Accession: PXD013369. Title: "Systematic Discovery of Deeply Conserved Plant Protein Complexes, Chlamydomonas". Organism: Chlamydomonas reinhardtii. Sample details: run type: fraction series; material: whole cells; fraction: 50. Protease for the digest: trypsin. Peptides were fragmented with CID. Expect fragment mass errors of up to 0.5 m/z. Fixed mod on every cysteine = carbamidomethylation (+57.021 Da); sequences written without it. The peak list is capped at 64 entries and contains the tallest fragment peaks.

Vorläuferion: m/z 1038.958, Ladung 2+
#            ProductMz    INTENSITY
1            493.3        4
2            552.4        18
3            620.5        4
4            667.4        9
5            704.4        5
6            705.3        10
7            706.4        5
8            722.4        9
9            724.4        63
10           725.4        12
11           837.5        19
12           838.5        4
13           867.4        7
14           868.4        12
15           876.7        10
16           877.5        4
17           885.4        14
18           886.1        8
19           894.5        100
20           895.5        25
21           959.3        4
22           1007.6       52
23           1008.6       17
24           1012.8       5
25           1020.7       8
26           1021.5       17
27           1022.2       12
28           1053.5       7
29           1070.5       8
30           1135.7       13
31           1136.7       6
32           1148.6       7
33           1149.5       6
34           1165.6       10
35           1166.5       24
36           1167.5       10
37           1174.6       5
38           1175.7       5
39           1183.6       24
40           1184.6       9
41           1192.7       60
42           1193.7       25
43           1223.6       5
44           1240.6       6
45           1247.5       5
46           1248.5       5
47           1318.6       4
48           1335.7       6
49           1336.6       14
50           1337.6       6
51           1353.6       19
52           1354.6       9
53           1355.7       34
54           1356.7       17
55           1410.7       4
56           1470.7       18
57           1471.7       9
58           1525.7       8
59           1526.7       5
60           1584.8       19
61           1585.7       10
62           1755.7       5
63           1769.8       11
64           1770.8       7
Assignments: 552.4 [y(4)] | 667.4 [y(5) +D] | 724.4 [y(6) +G] | 837.5 [y(7) +L] | 894.5 [y(8) +G] | 1007.6 [y(9) +L] | 1135.7 [y(10) +Q] | 1192.7 [y(11) +G] | 1355.7 [y(12) +Y] | 1470.7 [y(13) +D] | 1584.8 [y(14) +N] | 1769.8 [y(16) +GQ] | 959.3 [y(17)^2+ +F] | 493.3 [b(4)] | 722.4 [b(6) +ND] | 885.4 [b(7) +Y] | 1070.5 [b(9) +GQ] | 1183.6 [b(10) +L] | 1240.6 [b(11) +G] | 1353.6 [b(12) +L] | 1410.7 [b(13) +G] | 1525.7 [b(14) +D] | 1755.7 [b(16) +TE] | 1174.6 [y(11)-H2O] | 704.4 [b(6)-H2O] | 705.3 [b(6)-NH3] | 867.4 [b(7)-H2O] | 868.4 [b(7)-NH3] | 1053.5 [b(9)-NH3] | 1165.6 [b(10)-H2O] | 1166.5 [b(10)-NH3] | 1223.6 [b(11)-NH3] | 1335.7 [b(12)-H2O] | 1336.6 [b(12)-NH3] | 725.4 [y(6) isotope] | 838.5 [y(7) isotope] | 895.5 [y(8) isotope] | 1008.6 [y(9) isotope] | 1136.7 [y(10) isotope] | 1167.5 [b(10)-NH3 isotope] | 1184.6 [b(10) isotope] | 1193.7 [y(11) isotope] | 1337.6 [b(12)-NH3 isotope] | 1354.6 [b(12) isotope] | 1356.7 [y(12) isotope] | 1471.7 [y(13) isotope] | 1526.7 [b(14) isotope] | 1585.7 [y(14) isotope] | 1770.8 [y(16) isotope]
Suggested sequence: CFGQNDYGQLGLGDTEFR (prob. 99%)
Mods: only the fixed ones; Elemental formula: C89H129N25O31S; Theoretical neutral mass: 2075.9007 Da; Share of listed intensity explained: 88%; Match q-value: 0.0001; Taxon: Chlamydomonas reinhardtii; Residues whose order the peaks leave open: G3-Q4, T15-E16, F17-R18